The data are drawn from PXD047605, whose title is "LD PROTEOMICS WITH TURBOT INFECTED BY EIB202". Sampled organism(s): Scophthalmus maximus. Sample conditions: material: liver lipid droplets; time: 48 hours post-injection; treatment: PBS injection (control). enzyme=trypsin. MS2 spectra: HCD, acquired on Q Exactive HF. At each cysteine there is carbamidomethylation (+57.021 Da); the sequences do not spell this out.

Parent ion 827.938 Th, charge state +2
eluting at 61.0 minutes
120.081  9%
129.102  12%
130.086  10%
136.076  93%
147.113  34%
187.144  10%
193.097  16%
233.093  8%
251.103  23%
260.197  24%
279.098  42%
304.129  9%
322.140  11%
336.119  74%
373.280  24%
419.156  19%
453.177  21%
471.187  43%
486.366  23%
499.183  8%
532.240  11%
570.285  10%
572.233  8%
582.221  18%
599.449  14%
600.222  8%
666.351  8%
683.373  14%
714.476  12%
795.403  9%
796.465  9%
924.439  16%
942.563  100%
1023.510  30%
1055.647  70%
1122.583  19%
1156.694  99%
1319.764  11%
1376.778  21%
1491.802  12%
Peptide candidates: {"YN[+0.9840]GYTINNDILLIK": 0.99}
Mods: deamidation on N2 | Monoisotopic mass: 1653.8614 Da | Intensity explained: 78% | Cleavages seen: 12 of 13 | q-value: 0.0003
Explained peaks:
129.102	y1-H2O
130.086	y1-NH3
136.076	immonium Y
147.113	y1
251.103	a2
260.197	y2
279.098	b2
304.129	int GYT-H2O
322.140	int GYT
336.119	b3
373.280	y3
471.187	a4
486.366	y4
499.183	b4
582.221	b5-H2O
599.449	y5
714.476	y6
942.563	y8
1055.647	y9
1156.694	y10
1319.764	y11
1376.778	y12
1491.802	y13